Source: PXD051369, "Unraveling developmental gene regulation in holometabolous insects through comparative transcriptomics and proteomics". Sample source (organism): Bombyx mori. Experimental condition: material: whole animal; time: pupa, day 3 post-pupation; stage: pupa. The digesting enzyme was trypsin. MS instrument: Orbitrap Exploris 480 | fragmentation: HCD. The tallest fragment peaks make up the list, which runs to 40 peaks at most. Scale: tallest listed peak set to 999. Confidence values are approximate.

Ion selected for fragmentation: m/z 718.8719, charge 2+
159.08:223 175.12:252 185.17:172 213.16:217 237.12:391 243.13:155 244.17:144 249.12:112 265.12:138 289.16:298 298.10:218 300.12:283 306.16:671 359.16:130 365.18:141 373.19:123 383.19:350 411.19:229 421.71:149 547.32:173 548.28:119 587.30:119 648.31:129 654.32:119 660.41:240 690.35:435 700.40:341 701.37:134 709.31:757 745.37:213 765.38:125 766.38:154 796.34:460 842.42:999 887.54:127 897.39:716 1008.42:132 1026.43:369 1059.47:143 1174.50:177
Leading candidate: SAEDFNIITK[Carbamidomethyl]NK
ID confidence: 35%
Identified fragments: 547.32 -> y(4) | 660.41 -> y(5) | 887.54 -> y(7) | 159.08 -> b(2)